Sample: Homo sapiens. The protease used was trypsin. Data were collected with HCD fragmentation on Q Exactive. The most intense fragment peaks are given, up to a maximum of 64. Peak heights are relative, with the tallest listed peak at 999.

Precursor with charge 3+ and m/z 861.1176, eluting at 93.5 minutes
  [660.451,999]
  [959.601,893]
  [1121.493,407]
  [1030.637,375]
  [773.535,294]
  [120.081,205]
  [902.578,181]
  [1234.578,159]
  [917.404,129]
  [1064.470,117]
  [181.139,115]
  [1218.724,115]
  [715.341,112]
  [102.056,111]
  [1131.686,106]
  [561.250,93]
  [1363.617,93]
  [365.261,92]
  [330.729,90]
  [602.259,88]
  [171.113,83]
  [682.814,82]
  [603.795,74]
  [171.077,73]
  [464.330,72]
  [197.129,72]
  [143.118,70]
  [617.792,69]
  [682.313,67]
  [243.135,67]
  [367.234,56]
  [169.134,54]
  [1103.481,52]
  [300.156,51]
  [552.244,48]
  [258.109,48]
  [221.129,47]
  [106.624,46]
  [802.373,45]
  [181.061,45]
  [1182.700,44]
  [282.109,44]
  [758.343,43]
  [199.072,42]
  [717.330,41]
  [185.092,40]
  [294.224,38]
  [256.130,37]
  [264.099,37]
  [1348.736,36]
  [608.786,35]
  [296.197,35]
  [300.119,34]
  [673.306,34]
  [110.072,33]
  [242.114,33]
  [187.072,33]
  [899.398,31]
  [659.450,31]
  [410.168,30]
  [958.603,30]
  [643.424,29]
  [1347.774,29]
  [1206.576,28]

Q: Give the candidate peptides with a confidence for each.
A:
- TFSHELSDFGLESTAGEIPVVAIR[+6.0201], very strong

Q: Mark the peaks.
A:
- imm(E), 102.056
- imm(H), 110.072
- imm(F), 120.081
- internal-GL-CO, 143.118
- internal-PV-CO, 169.134
- internal-GL, 171.113
- y1, 181.139
- internal-GE, 187.072
- internal-PV, 197.129
- a2, 221.129
- internal-EL, 243.135
- internal-AGE, 258.109
- y2, 294.224
- internal-PVV, 296.197
- internal-GLE, 300.156
- y6++, 330.729
- y3, 365.261
- internal-PVVA, 367.234
- y4, 464.330
- b10-H2O++, 552.244
- b10++, 561.250
- b5, 602.259
- b11-H2O++, 608.786
- b11++, 617.792
- y6-NH3, 643.424
- y6, 660.451
- b12-H2O++, 673.306
- b12++, 682.313
- b12++ 13C, 682.814
- b6, 715.341
- y7, 773.535
- b7, 802.373
- b8-H2O, 899.398
- y8, 902.578
- b8, 917.404
- y9, 959.601
- y10, 1030.637
- b9, 1064.470
- b10-H2O, 1103.481
- b10, 1121.493
- y11, 1131.686
- a11, 1206.576
- y12, 1218.724
- b11, 1234.578
- b12, 1363.617

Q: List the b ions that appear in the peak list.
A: b5, b6, b7, b8, b9, b10, b11 and b12.

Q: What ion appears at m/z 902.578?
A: m/z 902.578, ion y8, the last 8 residues (EIPVVAIR), charge 1+.